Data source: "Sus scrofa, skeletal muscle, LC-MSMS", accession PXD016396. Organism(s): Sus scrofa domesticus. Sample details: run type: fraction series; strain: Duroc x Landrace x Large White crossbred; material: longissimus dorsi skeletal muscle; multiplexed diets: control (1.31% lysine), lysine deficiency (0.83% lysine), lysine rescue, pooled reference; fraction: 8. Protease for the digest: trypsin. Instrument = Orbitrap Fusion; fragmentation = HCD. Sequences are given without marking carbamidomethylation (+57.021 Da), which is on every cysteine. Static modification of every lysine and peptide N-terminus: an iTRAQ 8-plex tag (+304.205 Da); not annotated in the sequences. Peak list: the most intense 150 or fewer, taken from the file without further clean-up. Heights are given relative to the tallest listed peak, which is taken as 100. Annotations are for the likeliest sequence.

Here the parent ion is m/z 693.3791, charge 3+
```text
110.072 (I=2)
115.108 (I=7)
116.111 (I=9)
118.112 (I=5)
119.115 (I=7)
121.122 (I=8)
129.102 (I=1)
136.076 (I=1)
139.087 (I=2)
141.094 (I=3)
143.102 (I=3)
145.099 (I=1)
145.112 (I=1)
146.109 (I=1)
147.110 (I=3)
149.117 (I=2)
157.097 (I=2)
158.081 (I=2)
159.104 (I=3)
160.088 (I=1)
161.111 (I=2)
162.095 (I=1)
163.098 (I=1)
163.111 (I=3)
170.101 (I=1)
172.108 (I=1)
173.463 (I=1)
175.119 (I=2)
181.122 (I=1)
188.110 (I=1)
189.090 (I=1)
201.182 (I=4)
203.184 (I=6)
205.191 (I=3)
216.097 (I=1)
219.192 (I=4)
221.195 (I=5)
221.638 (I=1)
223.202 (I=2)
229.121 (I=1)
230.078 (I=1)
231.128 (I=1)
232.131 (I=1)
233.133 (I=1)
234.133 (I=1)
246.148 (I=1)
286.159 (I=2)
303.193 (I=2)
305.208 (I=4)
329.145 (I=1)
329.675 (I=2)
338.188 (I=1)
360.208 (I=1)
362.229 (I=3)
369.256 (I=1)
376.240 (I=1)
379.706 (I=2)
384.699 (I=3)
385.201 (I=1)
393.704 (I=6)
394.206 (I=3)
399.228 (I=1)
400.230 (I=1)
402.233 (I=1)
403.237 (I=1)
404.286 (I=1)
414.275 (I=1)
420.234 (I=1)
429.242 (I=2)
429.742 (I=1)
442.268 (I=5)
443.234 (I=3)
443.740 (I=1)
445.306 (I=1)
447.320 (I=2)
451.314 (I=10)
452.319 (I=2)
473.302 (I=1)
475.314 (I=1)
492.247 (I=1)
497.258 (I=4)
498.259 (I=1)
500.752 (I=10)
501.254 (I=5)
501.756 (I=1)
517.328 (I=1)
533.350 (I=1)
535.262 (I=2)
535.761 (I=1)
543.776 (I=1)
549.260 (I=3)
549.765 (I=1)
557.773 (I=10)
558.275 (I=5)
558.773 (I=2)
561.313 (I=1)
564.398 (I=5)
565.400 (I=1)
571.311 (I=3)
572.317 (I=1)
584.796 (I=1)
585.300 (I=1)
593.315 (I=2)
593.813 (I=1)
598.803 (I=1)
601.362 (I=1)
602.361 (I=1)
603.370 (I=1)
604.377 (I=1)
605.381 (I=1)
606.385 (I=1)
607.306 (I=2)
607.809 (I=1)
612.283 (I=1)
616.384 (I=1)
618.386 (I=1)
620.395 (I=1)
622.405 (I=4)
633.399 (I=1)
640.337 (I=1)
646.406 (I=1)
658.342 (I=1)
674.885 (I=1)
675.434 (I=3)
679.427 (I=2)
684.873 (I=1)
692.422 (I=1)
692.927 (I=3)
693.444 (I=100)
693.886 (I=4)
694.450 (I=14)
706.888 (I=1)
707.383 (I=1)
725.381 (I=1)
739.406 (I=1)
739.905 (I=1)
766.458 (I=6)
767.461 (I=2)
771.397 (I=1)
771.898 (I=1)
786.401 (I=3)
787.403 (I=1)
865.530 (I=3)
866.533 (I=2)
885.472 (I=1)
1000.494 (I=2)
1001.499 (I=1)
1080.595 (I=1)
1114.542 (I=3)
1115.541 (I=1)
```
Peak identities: b7++ = 557.77 | b6++ = 500.75 | y1 = 451.31 | tag reporter = 116.11 | tag reporter = 121.12 | tag reporter = 115.11 | tag reporter = 119.12 | b4++ = 393.70 | y4 = 766.46 | tag reporter = 118.11 | b7++ isotope = 558.28 | y2 = 564.40 | b6++ isotope = 501.25 | b1 = 442.27 | y5 = 865.53 | b4-H2O++ = 384.70 | b5++ = 443.23 | b2 = 571.31 | b7 = 1114.54 | b7-NH3++ = 549.26 | b4++ isotope = 394.21 | b4 = 786.40 | y4 isotope = 767.46 | b6 = 1000.49 | immonium H = 110.07 | b8++ = 607.31 | y3 = 679.43 | b3++ = 329.68 | b2++ = 286.16 | b7++ 2nd isotope = 558.77 | y5 isotope = 866.53 | y1 isotope = 452.32 | b4-H2O++ isotope = 385.20 | b7 isotope = 1115.54 | b3 = 658.34 | b8++ isotope = 607.81 | b7-NH3++ isotope = 549.77 | a1 = 414.28 | b5 = 885.47 | internal SQ = 216.10 | b6++ 2nd isotope = 501.76 | internal DN = 230.08 | internal VDN = 329.15 | b2 isotope = 572.32 | b4 isotope = 787.40 | b1++ = 221.64 | y2 isotope = 565.40 | b3-H2O = 640.34 | b6 isotope = 1001.50
Best match: HESQVDNVVSDLK
How sure: almost certain, 99%
Lower-ranked matches: -
Error: -5.3 ppm
Explained intensity: 37%
Backbone bonds with an ion: 12 of 12
Stretches of unproven order: none